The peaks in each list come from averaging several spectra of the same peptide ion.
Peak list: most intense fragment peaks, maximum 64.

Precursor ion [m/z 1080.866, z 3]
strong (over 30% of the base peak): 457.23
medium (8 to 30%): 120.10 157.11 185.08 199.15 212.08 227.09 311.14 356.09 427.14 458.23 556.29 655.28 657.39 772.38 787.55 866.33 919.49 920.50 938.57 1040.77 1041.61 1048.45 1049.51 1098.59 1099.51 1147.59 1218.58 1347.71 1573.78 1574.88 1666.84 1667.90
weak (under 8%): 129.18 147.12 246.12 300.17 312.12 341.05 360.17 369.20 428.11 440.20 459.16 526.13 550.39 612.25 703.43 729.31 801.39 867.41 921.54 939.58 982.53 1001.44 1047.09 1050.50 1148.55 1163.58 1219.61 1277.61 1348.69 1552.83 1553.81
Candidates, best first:
1) AITTGWVHPSINQFN[+0.9840]PEEAVEFDTVPNVK (confidence 80%)
2) AITTGWVHPSINQ[+0.9840]FNPEEAVEFDTVPNVK (confidence 15%)
Peak identities, assuming the first: Imm-F (120.10) | y1+ (147.12) | a2+ (157.11) | b2+ (185.08) | y2+ (246.12) | y3+ (360.17) | b4-H2O+ (369.20) | b5-NH3+ (427.14) | b5-NH3+ iso1 (428.11) | y4-NH3+ (440.20) | y4+ (457.23) | y4+ iso1 (458.23) | y5+ (556.29) | b6-H2O+ (612.25) | y6+ (657.39) | b13++ (703.43) | b7+ (729.31) | y7+ (772.38) | y14++ (787.55) | b8+ (866.33) | b8+ iso1 (867.41) | y8+ (919.49) | y8+ iso1 (920.50) | b17-H2O++ (938.57) | y17++ (982.53) | y9+ (1048.45) | y9+ iso1 (1049.51) | b10+ (1050.50) | y10+ (1147.59) | y10+ iso1 (1148.55) | b11+ (1163.58) | y11+ (1218.58) | y11+ iso1 (1219.61) | b12+ (1277.61) | y12+ (1347.71) | y12+ iso1 (1348.69) | b14+ (1552.83) | b14+ iso1 (1553.81) | y14+ (1573.78) | y14+ iso1 (1574.88) | b15+ (1667.90)

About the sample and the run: Species: Zea mays. Ions fragmented via HCD. Fragment tolerance: 0.5 m/z.